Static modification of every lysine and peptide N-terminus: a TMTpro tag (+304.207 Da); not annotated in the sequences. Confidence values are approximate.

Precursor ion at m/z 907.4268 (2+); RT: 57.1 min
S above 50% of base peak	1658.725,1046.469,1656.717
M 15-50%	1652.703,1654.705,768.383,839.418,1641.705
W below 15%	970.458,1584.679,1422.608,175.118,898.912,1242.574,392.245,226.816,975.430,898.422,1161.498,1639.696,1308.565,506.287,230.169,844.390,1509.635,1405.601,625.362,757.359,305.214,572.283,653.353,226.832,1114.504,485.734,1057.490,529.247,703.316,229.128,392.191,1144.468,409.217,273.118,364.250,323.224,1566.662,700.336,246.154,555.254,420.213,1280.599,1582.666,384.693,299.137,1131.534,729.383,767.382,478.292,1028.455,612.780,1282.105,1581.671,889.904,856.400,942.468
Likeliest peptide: SNFDAMSGQYYAR, 0.99
PTMs: only the fixed ones | Molecular formula: C73[13C]7H117N19[15N]2O25S | Precursor mass error: -1.9 ppm | Explained intensity: 47% | Bond coverage: 12 of 12 | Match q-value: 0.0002
Peak identities:
175.118	y1
229.128	y2-NH3
246.154	y2
273.118	internal SGQ
305.214	intact tag
364.250	a1
392.191	y3-NH3
392.245	b1
409.217	y3
478.292	a2
506.287	b2
555.254	y4-NH3
572.283	y4
625.362	a3
653.353	b3
700.336	y5
757.359	y6
768.383	b4
839.418	b5
844.390	y7
898.422	precursor-H2O(2+)
898.912	precursor-NH3(2+)
942.468	a6
970.458	b6
975.430	y8
1028.455	y9-H2O
1046.469	y9
1057.490	b7
1114.504	b8
1144.468	y10-NH3
1161.498	y10
1242.574	b9
1308.565	y11
1422.608	y12

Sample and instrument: Digested with trypsin. These spectra were measured on Orbitrap Fusion Lumos.